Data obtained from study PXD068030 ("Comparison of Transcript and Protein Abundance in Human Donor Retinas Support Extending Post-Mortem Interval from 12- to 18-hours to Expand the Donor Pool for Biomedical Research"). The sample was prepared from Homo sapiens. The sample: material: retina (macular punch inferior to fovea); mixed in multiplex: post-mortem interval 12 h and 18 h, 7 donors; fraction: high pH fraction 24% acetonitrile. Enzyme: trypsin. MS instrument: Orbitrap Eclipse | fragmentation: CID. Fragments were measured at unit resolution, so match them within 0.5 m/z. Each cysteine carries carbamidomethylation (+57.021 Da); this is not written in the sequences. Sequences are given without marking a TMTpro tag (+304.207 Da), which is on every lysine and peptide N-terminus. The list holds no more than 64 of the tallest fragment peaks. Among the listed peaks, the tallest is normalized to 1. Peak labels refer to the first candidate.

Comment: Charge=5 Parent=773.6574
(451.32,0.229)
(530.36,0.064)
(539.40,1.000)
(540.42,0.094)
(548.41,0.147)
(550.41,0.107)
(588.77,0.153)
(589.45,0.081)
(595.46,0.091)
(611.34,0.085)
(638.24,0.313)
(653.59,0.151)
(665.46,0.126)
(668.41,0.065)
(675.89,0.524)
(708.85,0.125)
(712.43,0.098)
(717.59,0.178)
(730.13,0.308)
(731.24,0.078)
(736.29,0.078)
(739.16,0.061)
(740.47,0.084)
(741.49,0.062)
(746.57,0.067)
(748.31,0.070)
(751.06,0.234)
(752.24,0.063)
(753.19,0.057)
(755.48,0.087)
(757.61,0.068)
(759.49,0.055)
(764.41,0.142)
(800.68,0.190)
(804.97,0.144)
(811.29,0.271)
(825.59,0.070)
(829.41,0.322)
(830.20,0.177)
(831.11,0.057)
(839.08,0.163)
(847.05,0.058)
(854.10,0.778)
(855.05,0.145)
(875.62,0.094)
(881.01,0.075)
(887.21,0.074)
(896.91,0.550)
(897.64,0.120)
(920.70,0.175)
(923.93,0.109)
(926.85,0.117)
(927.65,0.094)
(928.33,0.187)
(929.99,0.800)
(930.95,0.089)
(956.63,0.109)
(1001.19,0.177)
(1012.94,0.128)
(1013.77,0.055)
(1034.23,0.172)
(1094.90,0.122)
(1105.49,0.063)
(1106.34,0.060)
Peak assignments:
y1+ 451.32
y2+ 548.41
y4++ 539.40
y6++ 653.59
y7++ 717.59
y9++ 839.08
y10++ 920.70
y13++ 1105.49
b9+++ 675.89
b10++ 1094.90
b10+++ 730.13
b13+++ 854.10
b14+++ 896.91
b15+++ 929.99
y2-H2O+ 530.36
Call: KKNEELEQLYQDQEVPKPK, 99%
Modifications: only the fixed ones | Molecular formula: C143[13C]35H292N32[15N]10O50 | Monoisotopic mass: 3863.2475 Da | Mass error: +0.8 ppm | Bonds covered: 9 of 18 | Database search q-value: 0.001 | Taxon: Homo sapiens | Measured neutral mass: 3863.251 Da | Order taken from the database: K1-L6, E7-L9, Q11-D12, P16-K17